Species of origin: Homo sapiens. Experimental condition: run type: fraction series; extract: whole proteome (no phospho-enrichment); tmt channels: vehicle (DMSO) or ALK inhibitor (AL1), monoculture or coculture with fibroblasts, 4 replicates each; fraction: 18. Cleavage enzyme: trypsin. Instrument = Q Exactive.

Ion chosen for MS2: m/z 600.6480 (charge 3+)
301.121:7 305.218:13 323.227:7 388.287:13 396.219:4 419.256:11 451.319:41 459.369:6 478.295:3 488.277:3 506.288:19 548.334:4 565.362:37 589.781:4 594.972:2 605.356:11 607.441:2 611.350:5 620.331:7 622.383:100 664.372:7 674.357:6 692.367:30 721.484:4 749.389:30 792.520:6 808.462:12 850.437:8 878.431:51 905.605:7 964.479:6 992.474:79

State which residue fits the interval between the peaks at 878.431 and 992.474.
The gap is 114.043, which matches asparagine (N), residue mass 114.043.

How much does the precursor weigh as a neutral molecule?
That works out to 1798.922 Da: (m/z − 1.00728) × 3.

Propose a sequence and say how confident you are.
[+304.2071]-NSWGENWGNK[+304.2071]
Reliability: 0.99
Could also be: none

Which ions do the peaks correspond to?
y1 +K[+304.2071] at 451.32, y2 +N at 565.36, y3 +G at 622.38, y4 +W at 808.46, b1 +[+304.2071]-N at 419.26, b2 +S at 506.29, b3 +W at 692.37, b4 +G at 749.39, b5 +E at 878.43, b6 +N at 992.47, y2-NH3 at 548.33, y3-NH3 at 605.36, y4-NH3²⁺ at 396.22, b2-H2O at 488.28, b3-H2O at 674.36, a2 at 478.30, a3 at 664.37, a5 at 850.44, a6 at 964.48, parent-NH3³⁺ at 594.97

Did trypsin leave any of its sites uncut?
The peptide contains none.

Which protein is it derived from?
Cathepsin K (CTSK, P43235), residues 296 to 305.

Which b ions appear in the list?
b1, b2, b3, b4, b5 and b6.